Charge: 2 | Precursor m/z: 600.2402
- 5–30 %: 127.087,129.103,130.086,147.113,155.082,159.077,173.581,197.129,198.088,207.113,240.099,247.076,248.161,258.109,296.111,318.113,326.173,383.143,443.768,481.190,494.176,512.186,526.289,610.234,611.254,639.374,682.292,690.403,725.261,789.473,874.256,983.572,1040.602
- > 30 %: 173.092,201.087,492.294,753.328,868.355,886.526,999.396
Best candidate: AEMDAAVESC(+45.99)K
Reliability: confident, 99%
Molecular formula: C46H78N12O19S3 | Backbone bonds with an ion: 9 of 10 | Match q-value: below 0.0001 | Organism: Mus musculus
Assignments: 147.113 (y1+) | 296.111 (y2+) | 383.143 (y3+) | 512.186 (y4+) | 611.254 (y5+) | 682.292 (y6+) | 753.328 (y7+) | 868.355 (y8+) | 999.396 (y9+) | 201.087 (b2+) | 129.103 (y1-H2O+) | 130.086 (y1-NH3+) | 494.176 (y4-H2O+) | 173.092 (a2+) | 247.076 (internal-MD) | 258.109 (internal-DAA) | 318.113 (internal-MDA)

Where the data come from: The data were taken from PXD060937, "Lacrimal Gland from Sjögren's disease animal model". Organism(s): Mus musculus. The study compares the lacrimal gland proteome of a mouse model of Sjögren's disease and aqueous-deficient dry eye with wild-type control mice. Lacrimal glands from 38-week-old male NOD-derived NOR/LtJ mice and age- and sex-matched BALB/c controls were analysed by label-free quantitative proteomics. enzyme=trypsin. Acquisition details: instrument Orbitrap Fusion ETD, fragmentation HCD.